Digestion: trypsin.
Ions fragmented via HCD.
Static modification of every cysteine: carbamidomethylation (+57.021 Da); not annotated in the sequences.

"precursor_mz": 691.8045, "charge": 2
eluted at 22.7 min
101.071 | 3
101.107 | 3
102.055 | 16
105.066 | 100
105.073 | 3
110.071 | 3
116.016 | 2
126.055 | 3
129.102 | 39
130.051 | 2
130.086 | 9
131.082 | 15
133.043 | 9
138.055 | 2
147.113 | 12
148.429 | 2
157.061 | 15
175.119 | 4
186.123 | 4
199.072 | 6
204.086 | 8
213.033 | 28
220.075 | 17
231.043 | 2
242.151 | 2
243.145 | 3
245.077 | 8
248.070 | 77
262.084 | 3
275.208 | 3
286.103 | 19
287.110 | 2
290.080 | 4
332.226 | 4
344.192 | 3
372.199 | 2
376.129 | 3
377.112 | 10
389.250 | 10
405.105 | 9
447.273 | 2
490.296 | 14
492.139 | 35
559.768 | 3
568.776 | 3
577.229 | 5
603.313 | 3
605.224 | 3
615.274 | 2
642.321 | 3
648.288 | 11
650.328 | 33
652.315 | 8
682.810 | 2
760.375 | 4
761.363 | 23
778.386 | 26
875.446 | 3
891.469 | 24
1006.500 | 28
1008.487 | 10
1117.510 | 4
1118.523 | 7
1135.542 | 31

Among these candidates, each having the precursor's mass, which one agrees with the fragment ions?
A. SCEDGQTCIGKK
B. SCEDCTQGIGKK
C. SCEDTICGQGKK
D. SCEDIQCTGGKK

D

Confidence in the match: near certain, 99%
Annotated peaks: 101.071 [immonium Q], 101.107 [immonium K], 102.055 [immonium E], 129.102 [y1-H2O], 130.086 [y1-NH3], 133.043 [immonium C(cam)], 147.113 [y1], 186.123 [internal GK], 220.075 [a2], 242.151 [internal IQ], 243.145 [internal GGK], 245.077 [internal ED], 248.070 [b2], 262.084 [internal CT], 275.208 [y2], 290.080 [internal CE], 332.226 [y3], 344.192 [internal TGGK], 376.129 [internal CTGG], 377.112 [b3], 389.250 [y4], 405.105 [internal CED], 490.296 [y5], 492.139 [b4], 577.229 [a5], 605.224 [b5], 648.288 [y11++], 650.328 [y6], 760.375 [y7-H2O], 761.363 [y7-NH3], 778.386 [y7], 891.469 [y8], 1006.500 [y9], 1118.523 [y10-NH3], 1135.542 [y10]